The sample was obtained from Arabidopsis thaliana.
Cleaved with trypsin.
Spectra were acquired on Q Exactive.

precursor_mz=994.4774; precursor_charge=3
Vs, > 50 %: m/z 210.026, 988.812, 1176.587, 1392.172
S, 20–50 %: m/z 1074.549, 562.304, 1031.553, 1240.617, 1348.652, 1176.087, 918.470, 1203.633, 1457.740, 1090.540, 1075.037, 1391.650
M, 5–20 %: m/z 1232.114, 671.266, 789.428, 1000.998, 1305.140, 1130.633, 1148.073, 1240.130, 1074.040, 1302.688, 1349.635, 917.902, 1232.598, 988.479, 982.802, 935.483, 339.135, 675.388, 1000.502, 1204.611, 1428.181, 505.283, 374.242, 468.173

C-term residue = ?
K (lysine).

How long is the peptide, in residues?
The peptide has 27 residues.

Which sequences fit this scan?
QASSEQGFFMRPASPDDVLENLGMNLK
Estimated confidence: 99%

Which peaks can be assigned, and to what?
{"988.812": "precursor-NH3+++", "1074.549": "y19++ isotope", "562.304": "y5", "1031.553": "y9", "1176.087": "y21++", "918.470": "y8", "1457.740": "y13", "1391.650": "y25++", "671.266": "b7-NH3", "789.428": "y7", "1000.998": "y18++ isotope", "1130.633": "y10", "1240.130": "y22++", "1074.040": "y19++", "917.902": "b17-NH3++", "988.479": "precursor-H2O+++", "675.388": "y6", "1000.502": "y18++", "505.283": "y4", "374.242": "y3"}

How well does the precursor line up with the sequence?
The deviation from the calculated m/z of 994.4759 is +1.5 ppm.

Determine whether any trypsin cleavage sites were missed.
Zero missed sites.

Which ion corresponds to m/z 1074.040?
The m/z 1074.040 peak is y19++, meaning the last 19 residues (FMRPASPDDVLENLGMNLK), charge 2+.